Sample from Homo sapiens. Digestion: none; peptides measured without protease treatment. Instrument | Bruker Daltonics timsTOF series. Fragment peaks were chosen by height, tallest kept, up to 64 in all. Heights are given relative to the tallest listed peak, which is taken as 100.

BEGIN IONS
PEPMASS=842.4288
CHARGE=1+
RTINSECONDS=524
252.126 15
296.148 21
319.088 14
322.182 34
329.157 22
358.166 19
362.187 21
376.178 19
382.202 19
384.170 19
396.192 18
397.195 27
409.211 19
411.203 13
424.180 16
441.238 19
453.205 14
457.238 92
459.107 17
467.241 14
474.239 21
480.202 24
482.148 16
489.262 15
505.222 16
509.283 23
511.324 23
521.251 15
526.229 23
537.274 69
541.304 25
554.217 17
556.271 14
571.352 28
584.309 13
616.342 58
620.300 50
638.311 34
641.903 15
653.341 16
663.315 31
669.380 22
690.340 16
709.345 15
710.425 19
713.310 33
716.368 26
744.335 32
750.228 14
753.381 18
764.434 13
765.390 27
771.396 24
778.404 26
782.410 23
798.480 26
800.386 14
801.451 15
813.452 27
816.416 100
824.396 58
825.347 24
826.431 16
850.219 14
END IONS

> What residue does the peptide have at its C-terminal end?
The residue is valine (V).

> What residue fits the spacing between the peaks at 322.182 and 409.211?
Spacing 87.029 -> serine (S), residue mass 87.032.

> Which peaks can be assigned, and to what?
[(322.182, "b3"), (409.211, "b4"), (509.283, "a6"), (521.251, "y6"), (537.274, "b6"), (616.342, "y7-H2O"), (620.300, "b7-H2O"), (638.311, "b7"), (753.381, "y8-H2O"), (771.396, "y8"), (824.396, "p-H2O")]

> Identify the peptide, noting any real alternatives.
AHISGATSV (0.99)

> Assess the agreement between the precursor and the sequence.
The m/z should be 842.4367 in theory, so the error is -9.3 ppm.